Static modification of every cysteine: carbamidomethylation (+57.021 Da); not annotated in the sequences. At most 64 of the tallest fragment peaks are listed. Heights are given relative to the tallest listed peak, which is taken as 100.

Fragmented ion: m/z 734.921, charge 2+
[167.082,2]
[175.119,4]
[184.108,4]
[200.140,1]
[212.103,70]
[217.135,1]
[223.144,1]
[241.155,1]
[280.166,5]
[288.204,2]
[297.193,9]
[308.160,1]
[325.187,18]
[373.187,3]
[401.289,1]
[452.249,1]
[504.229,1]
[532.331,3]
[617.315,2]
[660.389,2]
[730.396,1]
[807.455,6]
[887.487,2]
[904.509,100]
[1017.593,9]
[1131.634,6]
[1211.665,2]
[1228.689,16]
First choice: [Formyl]-LVPNIPFQMLLR (0.90)
PTMs: formylation on the N-terminus
Elemental formula: C69H113N17O16S
Theoretical neutral mass: 1467.8272 Da
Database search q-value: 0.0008
Organism: Sordaria macrospora
Residues the ladder does not order: L1-V2
Annotation:
y1 175.119
int PN-CO 184.108
int PN 212.103
b2-H2O 223.144
b2 241.155
y2 288.204
int PNI 325.187
int PFQ 373.187
y3 401.289
b4 452.249
int PFQM 504.229
y4 532.331
int PFQML 617.315
y5 660.389
int PFQMLL 730.396
y6 807.455
y7-NH3 887.487
y7 904.509
y8 1017.593
y9 1131.634
y10-NH3 1211.665
y10 1228.689

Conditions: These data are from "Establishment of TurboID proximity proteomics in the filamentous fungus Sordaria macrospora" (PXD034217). organism=Sordaria macrospora. Sample conditions: material: mycelium; medium: Sordaria Westergaard's medium with 50 nM biotin and 40 mg/L arginine; time: 4 days growth; treatment: biotin boost 10 µM, 30 min; extract: biotin affinity purification (Strep-Tactin). Digestion of the proteins employed trypsin. For these measurements the instrument was Q Exactive HF. Where isotope peaks gave a fragment's charge, it was converted to its singly charged m/z.